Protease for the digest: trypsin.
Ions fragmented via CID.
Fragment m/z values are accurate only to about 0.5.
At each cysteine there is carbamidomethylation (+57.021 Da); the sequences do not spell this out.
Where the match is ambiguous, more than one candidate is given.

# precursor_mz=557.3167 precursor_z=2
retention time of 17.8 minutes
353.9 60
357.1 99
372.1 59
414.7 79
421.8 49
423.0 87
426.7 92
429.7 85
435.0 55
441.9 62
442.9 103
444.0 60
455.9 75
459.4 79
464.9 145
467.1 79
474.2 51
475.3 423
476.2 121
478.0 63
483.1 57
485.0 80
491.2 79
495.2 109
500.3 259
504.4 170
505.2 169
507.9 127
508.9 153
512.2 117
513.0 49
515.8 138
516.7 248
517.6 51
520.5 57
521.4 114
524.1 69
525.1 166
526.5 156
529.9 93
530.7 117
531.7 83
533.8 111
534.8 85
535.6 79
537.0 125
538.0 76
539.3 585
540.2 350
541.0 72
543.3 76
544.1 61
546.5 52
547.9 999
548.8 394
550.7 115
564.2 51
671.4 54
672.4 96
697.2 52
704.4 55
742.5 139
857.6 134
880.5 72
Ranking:
1. GGAADAKPVLSK (confidence 0.99)
Monoisotopic mass: 1112.6190 Da
Backbone bonds with an ion: 6 of 11
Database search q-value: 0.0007
Neutral mass: 1112.619 Da
Order not shown by the fragments: K7-L10, S11-K12
Peak assignments: 671.4: y6 | 742.5: y7 | 857.6: y8 | 464.9: y9^2 | 500.3: y10^2 | 372.1: b5 | 880.5: b10 | 547.9: precursor-H2O^2